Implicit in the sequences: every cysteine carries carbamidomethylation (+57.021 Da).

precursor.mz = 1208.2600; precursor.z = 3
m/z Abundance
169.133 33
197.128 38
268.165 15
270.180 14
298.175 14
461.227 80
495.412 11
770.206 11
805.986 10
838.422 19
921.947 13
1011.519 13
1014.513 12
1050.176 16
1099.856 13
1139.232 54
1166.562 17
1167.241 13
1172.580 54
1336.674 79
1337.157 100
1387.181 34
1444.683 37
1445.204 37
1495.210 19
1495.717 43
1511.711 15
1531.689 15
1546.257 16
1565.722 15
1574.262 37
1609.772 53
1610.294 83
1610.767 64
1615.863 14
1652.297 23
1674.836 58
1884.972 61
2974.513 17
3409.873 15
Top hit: (carb)-M(ox)TIAGTTDTPTDVTHHPIPSEEDINFILNEVR
Estimated probability: 90%
Other contenders: none found
Modifications: carbamylation on the N-terminus and oxidation on M1 | Precursor error: +9.0 ppm | Intensity explained: 41% | Source protein: Glycerol-3-phosphate dehydrogenase, mitochondrial (GPD2, P43304) | Residues: 349-380 | Order taken from the database: M1-I3, G5-T6, P10-H15, P17-I18, P19-N29, E30-R32
Identified fragments: 1674.836 (y14) | 1884.972 (y16) | 1011.519 (y17++) | 1336.674 (y23++) | 1387.181 (y24++) | 1444.683 (y25++) | 1495.210 (y26++) | 1574.262 (y28++) | 1609.772 (y29++) | 1610.767 (b29++) | 1565.722 (y28-NH3++) | 298.175 (internal IPS) | 1495.717 (y26++ 13C)

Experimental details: Origin (species): Homo sapiens. Sample conditions: strain: U2OS; material: whole cell lysate; method: SILAC (light vs heavy arginine), Q Exactive Top10 DDA. Protein cleavage by trypsin. Peptides were fragmented with HCD.